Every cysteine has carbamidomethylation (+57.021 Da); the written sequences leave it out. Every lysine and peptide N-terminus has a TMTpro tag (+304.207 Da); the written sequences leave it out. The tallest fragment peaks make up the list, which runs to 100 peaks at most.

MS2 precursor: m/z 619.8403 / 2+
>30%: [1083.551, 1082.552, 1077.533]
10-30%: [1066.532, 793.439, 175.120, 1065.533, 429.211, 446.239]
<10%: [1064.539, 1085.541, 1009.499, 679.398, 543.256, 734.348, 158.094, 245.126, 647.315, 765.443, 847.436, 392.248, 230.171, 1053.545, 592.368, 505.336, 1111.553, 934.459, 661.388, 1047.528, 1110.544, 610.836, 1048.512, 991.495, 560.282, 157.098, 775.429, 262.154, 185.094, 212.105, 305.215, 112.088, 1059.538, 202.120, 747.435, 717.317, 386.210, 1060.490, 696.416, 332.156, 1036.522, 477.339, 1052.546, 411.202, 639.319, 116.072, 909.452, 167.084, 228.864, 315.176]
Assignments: 175.120 y1 +R | 262.154 y2 +S | 446.239 y4 +PS | 560.282 y5 +N | 647.315 y6 +S | 734.348 y7 +S | 847.436 y8 +L | 392.248 b1 +S | 505.336 b2 +L | 592.368 b3 +S | 679.398 b4 +S | 793.439 b5 +N | 158.094 y1-NH3 | 245.126 y2-NH3 | 332.156 y3-NH3 | 429.211 y4-NH3 | 543.256 y5-NH3 | 717.317 y7-NH3 | 661.388 b4-H2O | 775.429 b5-H2O | 1047.528 b8-NH3 | 477.339 a2 | 765.443 a5 | 610.836 precursor-H2O++ | 112.088 Imm-R-NH3 | 305.215 cleaved tag
Candidates: {"SLSSNPSSR": 0.99}
Modifications: only the fixed ones; Calculated mass: 1237.6587 Da; Precursor mass error: +5.9 ppm; Backbone bonds with an ion: 7 of 8; Observed mass: 1237.666 Da; Order not shown by the fragments: P6-S7

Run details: Sample from Mus musculus. Protease: trypsin. The measurements were made on Orbitrap Fusion Lumos.